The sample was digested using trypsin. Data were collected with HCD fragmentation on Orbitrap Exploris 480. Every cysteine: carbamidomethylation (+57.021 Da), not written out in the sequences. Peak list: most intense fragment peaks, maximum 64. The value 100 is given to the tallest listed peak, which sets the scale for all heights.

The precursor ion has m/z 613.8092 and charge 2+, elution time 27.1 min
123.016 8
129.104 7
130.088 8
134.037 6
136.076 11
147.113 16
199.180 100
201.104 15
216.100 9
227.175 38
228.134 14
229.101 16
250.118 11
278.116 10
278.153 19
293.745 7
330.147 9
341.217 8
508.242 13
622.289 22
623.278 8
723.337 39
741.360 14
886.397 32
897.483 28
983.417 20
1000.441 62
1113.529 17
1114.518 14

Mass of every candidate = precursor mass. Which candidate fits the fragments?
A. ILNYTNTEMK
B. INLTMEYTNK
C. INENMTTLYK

(A)

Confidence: almost certain, 99%
Annotation: 129.104 y1-H2O | 130.088 y1-NH3 | 136.076 imm. Y | 147.113 y1 | 199.180 a2 | 216.100 internal TN | 227.175 b2 | 228.134 internal LN | 278.153 y2 | 341.217 b3 | 508.242 y4 | 622.289 y5 | 723.337 y6 | 886.397 y7 | 983.417 y8-NH3 | 1000.441 y8 | 1113.529 y9